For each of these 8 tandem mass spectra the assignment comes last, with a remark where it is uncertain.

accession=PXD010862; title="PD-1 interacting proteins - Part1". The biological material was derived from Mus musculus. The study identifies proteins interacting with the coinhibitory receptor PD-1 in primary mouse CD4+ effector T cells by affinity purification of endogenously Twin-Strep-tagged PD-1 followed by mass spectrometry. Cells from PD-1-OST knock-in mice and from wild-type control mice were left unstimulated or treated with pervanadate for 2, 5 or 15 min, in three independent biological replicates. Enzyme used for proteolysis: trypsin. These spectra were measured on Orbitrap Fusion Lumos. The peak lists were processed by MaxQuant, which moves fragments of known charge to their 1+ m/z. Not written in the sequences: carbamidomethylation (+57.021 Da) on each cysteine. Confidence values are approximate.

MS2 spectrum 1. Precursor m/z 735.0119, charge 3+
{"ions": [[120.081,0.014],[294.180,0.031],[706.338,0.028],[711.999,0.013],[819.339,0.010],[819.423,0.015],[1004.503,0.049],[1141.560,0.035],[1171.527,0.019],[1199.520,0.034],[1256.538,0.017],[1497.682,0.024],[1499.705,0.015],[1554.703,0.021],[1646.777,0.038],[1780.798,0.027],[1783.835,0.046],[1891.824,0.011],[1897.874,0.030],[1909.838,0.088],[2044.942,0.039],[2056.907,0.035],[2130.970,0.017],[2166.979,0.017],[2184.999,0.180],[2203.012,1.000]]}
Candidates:
  ASFNHFDKDHGGALGPEEFK, probability 99%
Molecular formula: C99H139N27O31; Share of listed intensity explained: 88%; Bonds covered: 15 of 19
Ions assigned: 120.08 imm. F | 294.18 y2 | 706.34 y6 | 819.34 b7 | 819.42 y7 | 1004.50 y10 | 1141.56 y11 | 1171.53 a10 | 1199.52 b10 | 1256.54 b11 | 1497.68 b14 | 1499.71 y14 | 1554.70 b15 | 1646.78 y15 | 1780.80 b17 | 1783.84 y16 | 1891.82 b18-H2O | 1897.87 y17 | 1909.84 b18 | 2044.94 y18 | 2056.91 b19 | 2203.01 precursor

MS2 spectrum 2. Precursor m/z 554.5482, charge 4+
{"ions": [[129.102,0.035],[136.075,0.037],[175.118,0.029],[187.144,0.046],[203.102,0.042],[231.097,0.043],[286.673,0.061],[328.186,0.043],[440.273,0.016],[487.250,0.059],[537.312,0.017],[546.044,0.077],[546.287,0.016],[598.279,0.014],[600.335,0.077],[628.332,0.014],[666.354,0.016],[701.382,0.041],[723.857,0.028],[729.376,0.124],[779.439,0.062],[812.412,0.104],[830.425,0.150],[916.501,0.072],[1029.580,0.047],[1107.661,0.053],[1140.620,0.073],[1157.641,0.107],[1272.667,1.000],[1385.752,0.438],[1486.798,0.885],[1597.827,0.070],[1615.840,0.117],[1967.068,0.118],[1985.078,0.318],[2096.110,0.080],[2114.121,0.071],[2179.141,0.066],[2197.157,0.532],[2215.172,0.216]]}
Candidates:
  TEKQLETIDQLHLEYAKR, probability 99%
Molecular formula: C97H159N27O32; Share of listed intensity explained: 81%; Bonds covered: 14 of 17
Ions assigned: 136.08 imm. Y | 175.12 y1 | 203.10 a2 | 231.10 b2 | 487.25 b4 | 537.31 y4 | 600.34 b5 | 666.35 y5 | 701.38 a6 | 729.38 b6 | 779.44 y6 | 812.41 b7-H2O | 830.43 b7 | 916.50 y7 | 1029.58 y8 | 1140.62 y9-NH3 | 1157.64 y9 | 1272.67 y10 | 1385.75 y11 | 1486.80 y12 | 1597.83 y13-H2O | 1615.84 y13 | 1967.07 y16-H2O | 1985.08 y16 | 2096.11 y17-H2O | 2114.12 y17 | 2215.17 precursor

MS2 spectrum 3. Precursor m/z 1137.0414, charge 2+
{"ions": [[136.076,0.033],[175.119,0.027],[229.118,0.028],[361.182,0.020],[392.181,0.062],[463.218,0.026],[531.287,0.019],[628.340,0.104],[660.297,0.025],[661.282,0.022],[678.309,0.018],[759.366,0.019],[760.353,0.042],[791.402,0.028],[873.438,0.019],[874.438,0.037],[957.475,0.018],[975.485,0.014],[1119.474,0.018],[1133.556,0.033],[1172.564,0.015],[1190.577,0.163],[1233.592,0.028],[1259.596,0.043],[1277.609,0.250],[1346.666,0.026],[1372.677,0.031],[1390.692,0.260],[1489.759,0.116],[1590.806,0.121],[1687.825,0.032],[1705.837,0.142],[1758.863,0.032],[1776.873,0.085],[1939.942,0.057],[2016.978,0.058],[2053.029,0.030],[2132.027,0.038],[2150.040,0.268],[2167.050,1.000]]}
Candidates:
  DLYANTVLSGGTTMYPDIADR, probability 90%
Molecular formula: C98H153N25O35S; Share of listed intensity explained: 10%; Bonds covered: 6 of 20
Ions assigned: 136.08 imm. Y | 175.12 y1 | 229.12 b2 | 361.18 y3 | 392.18 b3 | 463.22 b4 | 660.30 b6-H2O | 661.28 b6-NH3 | 678.31 b6 | 759.37 b7-H2O | 760.35 b7-NH3 | 873.44 b8-NH3

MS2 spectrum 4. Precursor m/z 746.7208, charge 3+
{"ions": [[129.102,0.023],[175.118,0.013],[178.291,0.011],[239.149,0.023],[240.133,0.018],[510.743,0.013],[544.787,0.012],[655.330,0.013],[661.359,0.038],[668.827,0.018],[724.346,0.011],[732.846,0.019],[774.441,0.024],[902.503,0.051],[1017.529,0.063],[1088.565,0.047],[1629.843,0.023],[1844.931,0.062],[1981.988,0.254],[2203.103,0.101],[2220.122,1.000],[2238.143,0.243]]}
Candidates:
  QKHSQAVEELADQLEQTKR, probability 99%
Molecular formula: C93H156N30O34; Share of listed intensity explained: 44%; Bonds covered: 9 of 18
Ions assigned: 175.12 y1 | 239.15 b2-H2O | 240.13 b2-NH3 | 510.74 b9-NH3++ | 544.79 y9++ | 661.36 y5 | 668.83 b12++ | 724.35 b13-NH3++ | 774.44 y6 | 902.50 y7 | 1017.53 y8 | 1088.57 y9 | 1629.84 y14 | 1844.93 y16 | 1981.99 y17 | 2238.14 precursor

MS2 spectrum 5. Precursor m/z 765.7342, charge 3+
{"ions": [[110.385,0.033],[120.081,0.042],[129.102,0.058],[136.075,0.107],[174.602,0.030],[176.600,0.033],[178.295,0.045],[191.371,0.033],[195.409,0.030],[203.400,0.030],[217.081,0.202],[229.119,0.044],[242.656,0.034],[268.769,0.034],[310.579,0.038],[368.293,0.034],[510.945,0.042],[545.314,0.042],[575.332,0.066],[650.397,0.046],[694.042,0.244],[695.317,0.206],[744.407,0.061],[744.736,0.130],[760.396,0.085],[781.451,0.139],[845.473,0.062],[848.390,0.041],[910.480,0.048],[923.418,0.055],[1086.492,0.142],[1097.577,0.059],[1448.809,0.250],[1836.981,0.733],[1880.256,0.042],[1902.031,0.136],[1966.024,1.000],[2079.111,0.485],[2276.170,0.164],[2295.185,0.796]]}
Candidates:
  TDLEM(ox)QIEGLKEELAYLRK, probability 99%
Molecular formula: C100H167N25O34S; Share of listed intensity explained: 72%; Bonds covered: 9 of 18
Ions assigned: 129.10 y1-H2O | 136.08 imm. Y | 217.08 b2 | 229.12 internal DL | 575.33 y9++ | 650.40 y5 | 781.45 y13++ | 845.47 y14++ | 910.48 y15-NH3++ | 1097.58 y18++ | 1448.81 y12 | 1836.98 y15 | 1902.03 y16-CH4SO | 1966.02 y16 | 2079.11 y17 | 2295.19 precursor

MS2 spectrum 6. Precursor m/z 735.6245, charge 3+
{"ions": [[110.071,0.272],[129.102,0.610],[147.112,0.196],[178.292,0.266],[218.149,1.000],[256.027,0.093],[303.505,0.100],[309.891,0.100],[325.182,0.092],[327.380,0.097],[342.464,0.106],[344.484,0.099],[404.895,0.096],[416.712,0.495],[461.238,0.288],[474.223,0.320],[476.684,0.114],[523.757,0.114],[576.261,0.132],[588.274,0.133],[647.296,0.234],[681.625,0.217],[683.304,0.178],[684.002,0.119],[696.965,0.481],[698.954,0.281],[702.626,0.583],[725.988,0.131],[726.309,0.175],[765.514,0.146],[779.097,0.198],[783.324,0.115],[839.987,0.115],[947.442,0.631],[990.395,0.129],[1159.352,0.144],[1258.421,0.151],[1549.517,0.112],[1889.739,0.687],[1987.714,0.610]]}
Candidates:
  KGT(ph)GDCSDEEVDGKADGADAK, probability 55%
  KGTGDCS(ph)DEEVDGKADGADAK, probability 35%
Ions assigned for the first candidate: 129.10 y1-H2O | 147.11 y1 | 218.15 y2 | 416.71 y9++ | 461.24 y5 | 474.22 y10++ | 523.76 y11++ | 576.26 y6 | 588.27 y12++ | 647.30 y7 | 947.44 y10 | 1159.35 b10 | 1258.42 b11 | 1889.74 b19-H3PO4 | 1987.71 b19

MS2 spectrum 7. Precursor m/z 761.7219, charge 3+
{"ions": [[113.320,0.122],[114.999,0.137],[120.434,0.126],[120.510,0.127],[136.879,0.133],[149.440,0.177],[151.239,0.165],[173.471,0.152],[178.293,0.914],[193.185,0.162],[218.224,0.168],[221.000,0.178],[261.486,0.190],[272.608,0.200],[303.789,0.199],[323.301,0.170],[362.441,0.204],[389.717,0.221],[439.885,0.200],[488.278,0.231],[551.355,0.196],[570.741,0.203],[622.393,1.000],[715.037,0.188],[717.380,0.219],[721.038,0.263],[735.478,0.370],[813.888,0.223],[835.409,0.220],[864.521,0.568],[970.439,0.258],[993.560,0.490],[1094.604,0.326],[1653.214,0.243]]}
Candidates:
  TDLEM(ox)QIESLNEELAYLKK, probability 90%
Molecular formula: C99H163N23O36S; Share of listed intensity explained: 32%; Bonds covered: 5 of 18
Ions assigned: 488.28 y8-H2O++ | 551.36 y4 | 622.39 y5 | 735.48 y6 | 864.52 y7 | 993.56 y8

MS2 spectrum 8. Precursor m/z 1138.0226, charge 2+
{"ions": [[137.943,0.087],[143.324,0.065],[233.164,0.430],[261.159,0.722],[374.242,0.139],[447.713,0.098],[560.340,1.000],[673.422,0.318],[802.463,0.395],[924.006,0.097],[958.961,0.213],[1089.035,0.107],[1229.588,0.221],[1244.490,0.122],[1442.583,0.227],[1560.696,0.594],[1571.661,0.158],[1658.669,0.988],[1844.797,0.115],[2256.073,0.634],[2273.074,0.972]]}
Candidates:
  FIIGSVSEDNS(ph)EDEISNLVK, probability 99%
Molecular formula: C94H152N23O40P; Share of listed intensity explained: 73%; Bonds covered: 9 of 19
Ions assigned: 233.16 a2 | 261.16 b2 | 374.24 b3 | 560.34 y5 | 673.42 y6 | 802.46 y7 | 958.96 y18-H3PO4++ | 1089.04 precursor-H3PO4++ | 1229.59 y11-H3PO4 | 1442.58 y12 | 1560.70 y14-H3PO4 | 1571.66 y13 | 1658.67 y14 | 1844.80 y16